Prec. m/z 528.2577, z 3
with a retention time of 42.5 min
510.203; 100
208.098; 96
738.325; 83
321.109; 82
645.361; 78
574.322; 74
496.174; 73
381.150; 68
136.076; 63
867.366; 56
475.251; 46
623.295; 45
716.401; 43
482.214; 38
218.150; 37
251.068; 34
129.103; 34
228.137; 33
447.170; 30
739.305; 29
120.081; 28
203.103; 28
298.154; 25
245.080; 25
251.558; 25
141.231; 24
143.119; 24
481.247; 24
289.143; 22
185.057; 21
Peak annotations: y1-H2O 129.103, y2 218.150, VQ internal 228.137, y4 475.251, a4 482.214, b4 510.203, y5 574.322, b5 623.295, y6 645.361, y7 716.401, b6 738.325, b7 867.366
Putative peptide: HEGWIDEAAVQEAK (confidence 90%)
Formula: C69H103N19O24; Precursor mass error: +5.6 ppm; Intensity explained: 48%; Cleavages seen: 8 of 13; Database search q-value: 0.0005; Protein match: Sphingomyelin phosphodiesterase (AO090701000789, Q2U7L7); Species: Aspergillus oryzae; Neutral mass: 1581.751 Da; Order taken from the database: H1-W4, Q11-E12, A13-K14

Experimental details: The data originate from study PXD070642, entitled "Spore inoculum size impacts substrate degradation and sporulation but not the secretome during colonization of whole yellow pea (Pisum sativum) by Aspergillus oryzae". Species listed for the study: Lathyrus oleraceus and Aspergillus oryzae RIB40. enzyme=trypsin. The spectra were recorded on Orbitrap Exploris 480.